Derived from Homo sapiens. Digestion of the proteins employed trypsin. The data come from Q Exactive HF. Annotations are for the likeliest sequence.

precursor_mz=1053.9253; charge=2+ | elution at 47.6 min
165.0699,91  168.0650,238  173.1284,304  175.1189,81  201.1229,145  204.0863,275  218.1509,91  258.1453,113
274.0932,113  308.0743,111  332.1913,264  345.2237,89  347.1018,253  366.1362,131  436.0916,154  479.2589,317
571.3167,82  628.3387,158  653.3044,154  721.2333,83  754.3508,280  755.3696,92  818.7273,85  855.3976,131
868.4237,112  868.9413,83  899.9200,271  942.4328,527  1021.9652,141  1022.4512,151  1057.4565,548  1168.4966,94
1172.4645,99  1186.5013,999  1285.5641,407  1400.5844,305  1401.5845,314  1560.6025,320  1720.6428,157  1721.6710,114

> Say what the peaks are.
218.1509,y2 +AK
332.1913,y3 +N
479.2589,y4 +F
653.3044,y5 +C(pam)
754.3508,y6 +T
855.3976,y7 +T
942.4328,y8 +S
1057.4565,y9 +D
1186.5013,y10 +E
1285.5641,y11 +V
1400.5844,y12 +D
1560.6025,y13 +C(cam)
1720.6428,y14 +C(cam)
201.1229,b2 +SL
258.1453,b3 +G
1168.4966,y10-H2O
173.1284,a2
347.1018,int(GEC(cam))
436.0916,int(C(cam)C(cam)D)
1401.5845,y12 13C

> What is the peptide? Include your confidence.
SLGEC(cam)C(cam)DVEDSTTC(pam)FNAK
ID confidence: 0.90

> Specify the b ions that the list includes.
b2 and b3.

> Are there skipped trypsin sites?
Zero.